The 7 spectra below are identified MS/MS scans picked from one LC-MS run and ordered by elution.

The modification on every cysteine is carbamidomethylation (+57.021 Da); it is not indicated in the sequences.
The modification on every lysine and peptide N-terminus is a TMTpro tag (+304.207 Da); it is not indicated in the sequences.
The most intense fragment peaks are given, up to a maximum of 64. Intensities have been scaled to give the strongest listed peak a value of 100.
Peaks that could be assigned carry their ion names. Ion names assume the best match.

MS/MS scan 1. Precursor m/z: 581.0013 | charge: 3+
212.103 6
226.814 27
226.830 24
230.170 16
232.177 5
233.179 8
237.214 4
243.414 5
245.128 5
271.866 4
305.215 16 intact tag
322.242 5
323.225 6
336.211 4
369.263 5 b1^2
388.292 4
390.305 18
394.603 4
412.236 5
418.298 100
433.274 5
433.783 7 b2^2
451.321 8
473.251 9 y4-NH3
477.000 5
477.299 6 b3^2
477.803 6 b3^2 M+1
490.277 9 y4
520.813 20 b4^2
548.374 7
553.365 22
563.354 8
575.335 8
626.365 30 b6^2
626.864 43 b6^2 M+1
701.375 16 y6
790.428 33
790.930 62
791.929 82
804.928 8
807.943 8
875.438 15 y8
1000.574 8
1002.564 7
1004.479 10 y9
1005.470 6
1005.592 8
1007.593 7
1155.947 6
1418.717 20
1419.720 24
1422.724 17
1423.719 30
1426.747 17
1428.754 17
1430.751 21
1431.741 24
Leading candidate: KESSPNPFAR (prob. 90%)

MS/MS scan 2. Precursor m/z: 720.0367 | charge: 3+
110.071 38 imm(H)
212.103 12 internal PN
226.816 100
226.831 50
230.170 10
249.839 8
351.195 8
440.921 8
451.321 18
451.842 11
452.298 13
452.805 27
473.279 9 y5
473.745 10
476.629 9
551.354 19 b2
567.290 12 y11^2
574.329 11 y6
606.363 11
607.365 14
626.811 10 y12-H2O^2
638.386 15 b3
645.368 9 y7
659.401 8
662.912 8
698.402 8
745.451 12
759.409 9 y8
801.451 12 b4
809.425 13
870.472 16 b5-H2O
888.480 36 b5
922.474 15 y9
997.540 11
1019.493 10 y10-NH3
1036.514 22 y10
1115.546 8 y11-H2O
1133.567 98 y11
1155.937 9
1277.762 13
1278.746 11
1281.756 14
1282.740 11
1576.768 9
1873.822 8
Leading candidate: FVSYSHPNYNATGGAIR (prob. 99%)

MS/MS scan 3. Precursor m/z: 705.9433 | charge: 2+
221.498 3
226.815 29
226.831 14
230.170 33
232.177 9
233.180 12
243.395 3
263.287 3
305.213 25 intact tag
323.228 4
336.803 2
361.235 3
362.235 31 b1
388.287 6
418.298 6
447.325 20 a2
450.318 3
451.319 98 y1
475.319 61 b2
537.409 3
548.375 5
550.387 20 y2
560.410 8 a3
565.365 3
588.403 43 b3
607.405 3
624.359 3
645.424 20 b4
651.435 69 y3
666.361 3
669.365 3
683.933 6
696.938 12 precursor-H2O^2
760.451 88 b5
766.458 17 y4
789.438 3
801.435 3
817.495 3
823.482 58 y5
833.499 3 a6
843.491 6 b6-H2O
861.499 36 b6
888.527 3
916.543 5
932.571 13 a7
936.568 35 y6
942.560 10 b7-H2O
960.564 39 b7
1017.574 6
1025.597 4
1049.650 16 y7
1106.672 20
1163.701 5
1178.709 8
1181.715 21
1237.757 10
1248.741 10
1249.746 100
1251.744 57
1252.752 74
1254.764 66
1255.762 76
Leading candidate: GLLGDTVK (prob. 99%)

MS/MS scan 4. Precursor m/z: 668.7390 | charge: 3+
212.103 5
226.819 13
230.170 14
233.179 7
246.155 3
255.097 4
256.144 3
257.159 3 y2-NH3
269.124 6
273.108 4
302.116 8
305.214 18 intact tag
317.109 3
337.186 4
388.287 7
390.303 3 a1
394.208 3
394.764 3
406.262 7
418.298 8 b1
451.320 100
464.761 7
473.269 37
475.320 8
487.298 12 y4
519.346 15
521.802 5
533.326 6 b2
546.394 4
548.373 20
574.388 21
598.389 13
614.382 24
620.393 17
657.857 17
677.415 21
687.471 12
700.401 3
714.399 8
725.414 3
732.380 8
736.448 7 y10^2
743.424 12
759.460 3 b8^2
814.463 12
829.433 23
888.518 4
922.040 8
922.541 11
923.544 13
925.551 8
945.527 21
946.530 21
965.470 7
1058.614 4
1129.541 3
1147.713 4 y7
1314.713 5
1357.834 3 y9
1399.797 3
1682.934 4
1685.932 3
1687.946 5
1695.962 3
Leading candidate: LDNPILKDVNVR (prob. 90%)
Likely also present: TITGPNGLMAEYK/3 at m/z 668.38, with y1 at 451.320, b2 at 519.346, y2 at 614.382, b3 at 620.393, b4 at 677.415, y3 at 743.424, y4 at 814.463, b7 at 945.527, b8 at 1058.614

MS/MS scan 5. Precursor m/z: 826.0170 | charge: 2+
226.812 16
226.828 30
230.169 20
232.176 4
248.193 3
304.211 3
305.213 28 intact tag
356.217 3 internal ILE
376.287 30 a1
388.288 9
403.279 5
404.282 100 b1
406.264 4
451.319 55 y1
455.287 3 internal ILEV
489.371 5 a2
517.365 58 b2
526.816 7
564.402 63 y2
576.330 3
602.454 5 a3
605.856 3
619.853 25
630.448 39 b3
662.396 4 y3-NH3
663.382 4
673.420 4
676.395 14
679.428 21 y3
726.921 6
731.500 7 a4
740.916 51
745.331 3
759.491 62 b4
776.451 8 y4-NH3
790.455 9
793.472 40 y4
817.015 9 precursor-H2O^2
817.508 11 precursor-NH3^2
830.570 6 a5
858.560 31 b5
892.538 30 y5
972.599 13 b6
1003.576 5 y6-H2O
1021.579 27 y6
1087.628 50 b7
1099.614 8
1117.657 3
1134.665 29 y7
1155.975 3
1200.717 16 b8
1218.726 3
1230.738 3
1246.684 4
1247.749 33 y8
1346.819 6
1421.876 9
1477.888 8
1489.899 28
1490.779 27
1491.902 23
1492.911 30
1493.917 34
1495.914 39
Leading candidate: VILEVNDLK (prob. 99%)

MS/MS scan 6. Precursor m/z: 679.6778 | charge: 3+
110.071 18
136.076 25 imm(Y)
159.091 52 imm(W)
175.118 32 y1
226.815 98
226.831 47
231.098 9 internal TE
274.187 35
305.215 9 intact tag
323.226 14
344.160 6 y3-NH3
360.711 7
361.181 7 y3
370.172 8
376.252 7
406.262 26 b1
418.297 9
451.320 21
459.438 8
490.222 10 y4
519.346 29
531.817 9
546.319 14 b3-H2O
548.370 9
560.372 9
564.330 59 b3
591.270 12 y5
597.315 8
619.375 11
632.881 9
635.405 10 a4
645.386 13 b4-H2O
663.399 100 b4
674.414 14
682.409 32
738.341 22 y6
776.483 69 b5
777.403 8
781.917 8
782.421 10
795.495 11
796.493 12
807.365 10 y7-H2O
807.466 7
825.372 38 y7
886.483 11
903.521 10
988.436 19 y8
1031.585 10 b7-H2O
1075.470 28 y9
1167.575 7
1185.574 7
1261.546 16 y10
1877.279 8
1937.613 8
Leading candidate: TGTVLWSYSFTEADR (prob. 99%)

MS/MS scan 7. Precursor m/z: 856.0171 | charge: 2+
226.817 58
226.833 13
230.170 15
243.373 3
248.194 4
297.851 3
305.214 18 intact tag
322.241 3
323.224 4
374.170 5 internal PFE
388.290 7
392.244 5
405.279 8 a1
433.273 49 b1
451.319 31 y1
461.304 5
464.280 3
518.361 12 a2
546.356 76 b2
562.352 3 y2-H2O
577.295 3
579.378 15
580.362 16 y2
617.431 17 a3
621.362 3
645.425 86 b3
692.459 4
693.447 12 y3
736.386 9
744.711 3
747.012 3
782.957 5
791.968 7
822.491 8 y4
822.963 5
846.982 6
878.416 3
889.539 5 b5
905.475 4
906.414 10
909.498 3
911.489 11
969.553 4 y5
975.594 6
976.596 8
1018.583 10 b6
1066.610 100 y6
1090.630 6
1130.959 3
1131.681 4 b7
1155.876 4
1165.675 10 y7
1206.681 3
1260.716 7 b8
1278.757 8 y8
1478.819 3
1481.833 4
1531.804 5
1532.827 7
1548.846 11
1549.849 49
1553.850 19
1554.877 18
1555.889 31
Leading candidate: QLVPFEIEK (prob. 95%)

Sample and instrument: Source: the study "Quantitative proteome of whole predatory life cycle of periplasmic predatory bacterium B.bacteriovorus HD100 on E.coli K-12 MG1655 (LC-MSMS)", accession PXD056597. The biological source of the sample is Bdellovibrio bacteriovorus HD100. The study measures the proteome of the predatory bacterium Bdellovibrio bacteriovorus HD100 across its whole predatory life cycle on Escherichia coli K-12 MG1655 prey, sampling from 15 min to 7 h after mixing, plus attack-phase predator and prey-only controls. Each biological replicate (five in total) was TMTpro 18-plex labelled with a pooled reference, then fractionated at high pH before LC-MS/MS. Recorded for this sample: strain: HD100 and K-12 MG1655; material: cell pellet; genotype: wild type; medium: Ca/HEPES buffer. The sample was digested using trypsin. Data were collected on Orbitrap Fusion Lumos.